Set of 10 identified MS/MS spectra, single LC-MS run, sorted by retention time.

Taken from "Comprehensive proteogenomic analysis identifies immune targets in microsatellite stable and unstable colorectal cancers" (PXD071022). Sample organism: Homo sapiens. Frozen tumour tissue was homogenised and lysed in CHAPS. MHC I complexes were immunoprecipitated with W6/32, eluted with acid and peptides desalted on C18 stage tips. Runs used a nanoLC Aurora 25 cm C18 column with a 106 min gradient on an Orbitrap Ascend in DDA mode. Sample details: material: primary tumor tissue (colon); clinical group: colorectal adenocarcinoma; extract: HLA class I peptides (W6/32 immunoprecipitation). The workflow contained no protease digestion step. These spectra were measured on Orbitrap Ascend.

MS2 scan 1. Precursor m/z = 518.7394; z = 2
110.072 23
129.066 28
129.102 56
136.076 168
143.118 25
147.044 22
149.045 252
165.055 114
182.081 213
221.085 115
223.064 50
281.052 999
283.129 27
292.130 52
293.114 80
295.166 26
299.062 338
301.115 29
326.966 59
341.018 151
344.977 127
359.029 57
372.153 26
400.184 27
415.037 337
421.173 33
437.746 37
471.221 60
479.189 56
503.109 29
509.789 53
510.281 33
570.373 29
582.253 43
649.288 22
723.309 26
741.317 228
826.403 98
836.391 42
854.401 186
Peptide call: VADNAQQQY (prob. 90%)
Cleavages seen: 3 of 8
Peak identities: 182.081 = y(1), 400.184 = b(4), 471.221 = b(5), 292.130 = y(2)-H2O, 293.114 = y(2)-NH3, 421.173 = y(3)-NH3, 582.253 = b(6)-NH3, 143.118 = a(2), 136.076 = imm. Y

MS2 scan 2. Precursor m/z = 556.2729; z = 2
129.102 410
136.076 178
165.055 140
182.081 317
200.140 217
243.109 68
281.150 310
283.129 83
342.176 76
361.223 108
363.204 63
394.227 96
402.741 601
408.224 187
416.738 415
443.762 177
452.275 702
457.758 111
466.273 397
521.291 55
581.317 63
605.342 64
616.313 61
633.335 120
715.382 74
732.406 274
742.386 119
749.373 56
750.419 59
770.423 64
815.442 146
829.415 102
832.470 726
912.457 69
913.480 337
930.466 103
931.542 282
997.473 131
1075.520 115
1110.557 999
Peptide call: TQRLNESTY (prob. 90%)
Cleavages seen: 3 of 8
Peak identities: 182.081 = y(1), 283.129 = y(2), 742.386 = b(6), 829.415 = b(7), 930.466 = b(8), 912.457 = b(8)-H2O, 136.076 = imm. Y

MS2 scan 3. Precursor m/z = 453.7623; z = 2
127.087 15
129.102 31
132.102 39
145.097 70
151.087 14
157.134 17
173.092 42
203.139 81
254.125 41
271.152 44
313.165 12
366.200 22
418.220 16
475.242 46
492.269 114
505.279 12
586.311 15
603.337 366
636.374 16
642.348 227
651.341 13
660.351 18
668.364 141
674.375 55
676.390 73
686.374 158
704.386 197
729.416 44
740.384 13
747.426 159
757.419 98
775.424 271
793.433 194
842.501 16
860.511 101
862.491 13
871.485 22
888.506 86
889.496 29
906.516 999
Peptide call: NRFGKTAL (prob. 99%)
Cleavages seen: 6 of 7
Peak identities: 132.102 = y(1), 203.139 = y(2), 636.374 = y(6), 271.152 = b(2), 418.220 = b(3), 475.242 = b(4), 603.337 = b(5), 704.386 = b(6), 775.424 = b(7), 254.125 = b(2)-NH3, 586.311 = b(5)-NH3, 686.374 = b(6)-H2O, 757.419 = b(7)-H2O, 676.390 = a(6), 747.426 = a(7), 906.516 = precursor

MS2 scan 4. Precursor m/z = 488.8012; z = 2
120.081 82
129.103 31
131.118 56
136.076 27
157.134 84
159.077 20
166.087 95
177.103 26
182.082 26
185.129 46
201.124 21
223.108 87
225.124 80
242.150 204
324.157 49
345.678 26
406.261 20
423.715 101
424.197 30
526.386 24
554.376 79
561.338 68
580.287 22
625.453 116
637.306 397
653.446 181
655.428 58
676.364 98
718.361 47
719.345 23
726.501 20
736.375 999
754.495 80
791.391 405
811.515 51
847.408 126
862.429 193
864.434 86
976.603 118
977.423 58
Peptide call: RKAVVVTGF (prob. 99%)
Cleavages seen: 4 of 8
Peak identities: 166.087 = y(1), 223.108 = y(2), 324.157 = y(3), 554.376 = b(5), 653.446 = b(6), 754.495 = b(7), 811.515 = b(8), 406.261 = b(8)^2+, 526.386 = a(5), 625.453 = a(6), 726.501 = a(7), 120.081 = imm. F
Another precursor seems to contribute: LADDSVRSL, 2+, precursor 488.26. Ions: 185.129 = b(2), 561.338 = y(5), 676.364 = y(6), 791.391 = y(7), 862.429 = y(8)

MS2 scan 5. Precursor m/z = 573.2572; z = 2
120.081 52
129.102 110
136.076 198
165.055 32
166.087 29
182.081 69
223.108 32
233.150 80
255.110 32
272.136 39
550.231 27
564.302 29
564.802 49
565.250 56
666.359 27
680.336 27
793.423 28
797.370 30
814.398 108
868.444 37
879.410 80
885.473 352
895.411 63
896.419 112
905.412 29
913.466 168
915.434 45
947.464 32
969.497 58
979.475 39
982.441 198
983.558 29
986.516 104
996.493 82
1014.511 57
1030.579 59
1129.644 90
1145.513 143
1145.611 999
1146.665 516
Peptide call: YSQERVNCF (prob. 90%)
Cleavages seen: 3 of 8
Peak identities: 166.087 = y(1), 895.411 = y(7), 982.441 = y(8), 223.108 = a(2), 120.081 = imm. F, 136.076 = imm. Y

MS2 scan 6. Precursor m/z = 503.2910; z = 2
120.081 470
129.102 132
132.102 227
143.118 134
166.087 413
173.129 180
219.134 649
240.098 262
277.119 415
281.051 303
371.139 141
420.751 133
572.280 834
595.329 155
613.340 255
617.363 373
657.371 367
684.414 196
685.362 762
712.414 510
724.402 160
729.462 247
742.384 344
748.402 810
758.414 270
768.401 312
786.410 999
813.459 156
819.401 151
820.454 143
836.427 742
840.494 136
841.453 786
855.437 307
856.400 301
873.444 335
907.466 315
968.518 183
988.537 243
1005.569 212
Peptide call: GKAKLDVQF (prob. 85%)
Cleavages seen: 2 of 8
Peak identities: 166.087 = y(1), 820.454 = y(7), 840.494 = b(8), 420.751 = b(8)^2+, 277.119 = y(2)-NH3, 1005.569 = precursor, 120.081 = imm. F

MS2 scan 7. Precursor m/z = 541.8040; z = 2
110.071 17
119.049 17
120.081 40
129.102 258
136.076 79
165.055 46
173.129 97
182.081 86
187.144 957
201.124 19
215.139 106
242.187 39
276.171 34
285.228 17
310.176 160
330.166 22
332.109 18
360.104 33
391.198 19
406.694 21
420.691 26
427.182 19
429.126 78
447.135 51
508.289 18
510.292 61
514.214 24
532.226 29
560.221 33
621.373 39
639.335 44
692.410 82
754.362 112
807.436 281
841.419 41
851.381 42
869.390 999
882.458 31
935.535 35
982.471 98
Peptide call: FKDALARVY (prob. 99%)
Cleavages seen: 6 of 8
Peak identities: 182.081 = y(1), 508.289 = y(4), 621.373 = y(5), 692.410 = y(6), 807.436 = y(7), 935.535 = y(8), 276.171 = b(2), 391.198 = b(3), 120.081 = imm. F, 136.076 = imm. Y
Another precursor seems to contribute: TLDDESLKY, 2+, precursor 542.27. Ions: 215.139 = b(2), 310.176 = y(2), 330.166 = b(3), 510.292 = y(4), 639.335 = y(5), 754.362 = y(6), 869.390 = y(7), 982.471 = y(8)

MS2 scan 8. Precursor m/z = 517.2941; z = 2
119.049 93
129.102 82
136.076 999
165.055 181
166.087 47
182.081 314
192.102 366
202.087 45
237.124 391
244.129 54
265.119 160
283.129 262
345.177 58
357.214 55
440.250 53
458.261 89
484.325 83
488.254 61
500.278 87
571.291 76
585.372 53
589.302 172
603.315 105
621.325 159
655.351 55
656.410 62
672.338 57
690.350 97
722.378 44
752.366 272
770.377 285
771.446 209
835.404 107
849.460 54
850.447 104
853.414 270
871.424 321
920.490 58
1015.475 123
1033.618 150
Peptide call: IANQRITAF (prob. 90%)
Cleavages seen: 4 of 8
Peak identities: 166.087 = y(1), 237.124 = y(2), 849.460 = y(7), 920.490 = y(8)
Another precursor seems to contribute: YTDKIMTY, 2+, precursor 517.75. Ions: 182.081 = y(1), 265.119 = b(2), 283.129 = y(2), 621.325 = b(5), 655.351 = y(5), 752.366 = b(6), 770.377 = y(6), 853.414 = b(7), 871.424 = y(7)

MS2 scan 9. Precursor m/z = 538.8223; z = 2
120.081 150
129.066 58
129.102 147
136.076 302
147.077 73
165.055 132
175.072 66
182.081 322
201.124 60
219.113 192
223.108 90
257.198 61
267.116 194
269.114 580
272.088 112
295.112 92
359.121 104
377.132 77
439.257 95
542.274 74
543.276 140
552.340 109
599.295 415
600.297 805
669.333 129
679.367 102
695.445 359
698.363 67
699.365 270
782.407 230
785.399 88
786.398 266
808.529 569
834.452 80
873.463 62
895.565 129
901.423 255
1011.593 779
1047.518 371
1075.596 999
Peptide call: KKPELVISY (prob. 99%)
Cleavages seen: 4 of 8
Peak identities: 182.081 = y(1), 269.114 = y(2), 257.198 = b(2), 695.445 = b(6), 808.529 = b(7), 895.565 = b(8), 439.257 = internal PELV, 552.340 = internal PELVI, 136.076 = imm. Y
Another precursor seems to contribute: SSDSVGGFRY, 2+, precursor 537.75. Ions: 175.072 = b(2), 377.132 = b(4), 542.274 = y(4), 599.295 = y(5), 698.363 = y(6), 785.399 = y(7)

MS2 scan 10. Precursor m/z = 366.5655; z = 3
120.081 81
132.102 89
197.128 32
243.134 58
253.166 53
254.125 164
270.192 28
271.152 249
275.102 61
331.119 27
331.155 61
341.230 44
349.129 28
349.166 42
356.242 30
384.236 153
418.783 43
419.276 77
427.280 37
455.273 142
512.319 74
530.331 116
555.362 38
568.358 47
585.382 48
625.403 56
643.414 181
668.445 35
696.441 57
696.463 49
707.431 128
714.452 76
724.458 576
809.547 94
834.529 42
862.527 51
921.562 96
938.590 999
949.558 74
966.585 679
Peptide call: NRIALRLEL (prob. 99%)
Cleavages seen: 7 of 8
Peak identities: 132.102 = y(1), 530.331 = y(4), 643.414 = y(5), 714.452 = y(6), 271.152 = b(2), 384.236 = b(3), 455.273 = b(4), 568.358 = b(5), 724.458 = b(6), 419.276 = b(7)^2+, 966.585 = b(8), 243.134 = y(2)-H2O, 512.319 = y(4)-H2O, 625.403 = y(5)-H2O, 696.441 = y(6)-H2O, 254.125 = b(2)-NH3, 707.431 = b(6)-NH3, 949.558 = b(8)-NH3, 356.242 = a(3), 427.280 = a(4), 696.463 = a(6), 938.590 = a(8), 270.192 = internal RI, 341.230 = internal RIA